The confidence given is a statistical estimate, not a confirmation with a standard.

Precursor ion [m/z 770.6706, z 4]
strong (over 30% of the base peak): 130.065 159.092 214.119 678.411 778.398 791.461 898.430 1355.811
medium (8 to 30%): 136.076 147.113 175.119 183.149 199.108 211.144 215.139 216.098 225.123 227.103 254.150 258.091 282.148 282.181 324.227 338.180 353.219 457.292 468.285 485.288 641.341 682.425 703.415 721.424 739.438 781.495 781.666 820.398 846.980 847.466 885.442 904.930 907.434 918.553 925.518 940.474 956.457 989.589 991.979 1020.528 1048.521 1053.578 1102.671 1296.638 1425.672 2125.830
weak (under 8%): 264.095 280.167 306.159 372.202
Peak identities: y1 +K = 147.113, y6 = 682.425, y7 +V = 781.495, y8 +H = 918.553, y9 +A = 989.589, y10 +I = 1102.671, y13 +PGV = 1355.811, y13 2+ = 678.411, y15 2+ +PE = 791.461, b2 +IP = 211.144, b5 +SLG = 468.285, b8 +LGT = 739.438, b9 +W = 925.518, b10 +Q = 1053.578, y16-NH3 2+ = 846.980, b3-H2O = 280.167, b8-H2O = 721.424, a2 = 183.149, int(PE-CO) = 199.108, int(IT) = 215.139, int(SQ) = 216.098, int(PE) = 227.103, int(PGV) = 254.150, Imm-W = 159.092
Best match: IPSLGLGTWQETSQPEPGVIAHVITHAIK 0.90
Chemical formula: C140H223N37O41; Error: +1.0 ppm; Protein match: Aldose reductase (KK1_012813, A0A151THI7); Protein positions: 16-44; Residues whose order the peaks leave open: I1-P2, S3-G5, L6-T8, E11-Q14, P15-E16, P17-V19, I24-I28

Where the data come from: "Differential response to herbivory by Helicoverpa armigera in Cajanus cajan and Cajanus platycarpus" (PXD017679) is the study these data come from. Source species: Cajanus cajan. Experimental condition: material: leaf. Proteolysis was carried out with trypsin. Which instrument? Q Exactive HF.